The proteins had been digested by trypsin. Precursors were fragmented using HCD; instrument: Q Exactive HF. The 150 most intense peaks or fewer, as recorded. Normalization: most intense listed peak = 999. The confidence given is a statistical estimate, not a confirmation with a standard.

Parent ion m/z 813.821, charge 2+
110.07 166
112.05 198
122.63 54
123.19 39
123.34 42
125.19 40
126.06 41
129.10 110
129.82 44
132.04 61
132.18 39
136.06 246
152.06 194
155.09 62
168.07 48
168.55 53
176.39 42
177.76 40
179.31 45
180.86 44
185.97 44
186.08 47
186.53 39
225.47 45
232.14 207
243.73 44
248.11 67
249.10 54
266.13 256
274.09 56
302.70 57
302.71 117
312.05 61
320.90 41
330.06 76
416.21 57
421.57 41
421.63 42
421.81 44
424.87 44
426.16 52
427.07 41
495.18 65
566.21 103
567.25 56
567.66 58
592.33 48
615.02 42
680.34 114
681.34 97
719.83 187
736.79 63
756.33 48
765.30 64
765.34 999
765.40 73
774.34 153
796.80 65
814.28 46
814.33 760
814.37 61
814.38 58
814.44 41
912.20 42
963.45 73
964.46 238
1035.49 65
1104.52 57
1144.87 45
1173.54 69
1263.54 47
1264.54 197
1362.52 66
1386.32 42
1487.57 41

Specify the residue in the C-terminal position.
Arginine (R).

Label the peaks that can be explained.
imm H 110.07, y2 232.14, b2-H2O 248.11, b2-NH3 249.10, b2 266.13, b3 426.16, b4-H3PO4 495.18, b5-H3PO4 566.21, y5 567.25, y6 680.34, y6 M+1 681.34, y9 963.45, y12-H3PO4 1263.54

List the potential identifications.
HQC[+57.0215]S[+79.9663]APADLGYDGR
Conf.: confident, 99%
Runners-up: none

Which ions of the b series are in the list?
b2 and b3.

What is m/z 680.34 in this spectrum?
The peak at m/z 680.34 comes from y6, that is, the last 6 residues (LGYDGR), charge 1+.

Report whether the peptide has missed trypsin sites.
The peptide contains none.

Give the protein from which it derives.
Protein phosphatase 1E (PPM1E, Q8WY54), residues 532 to 545.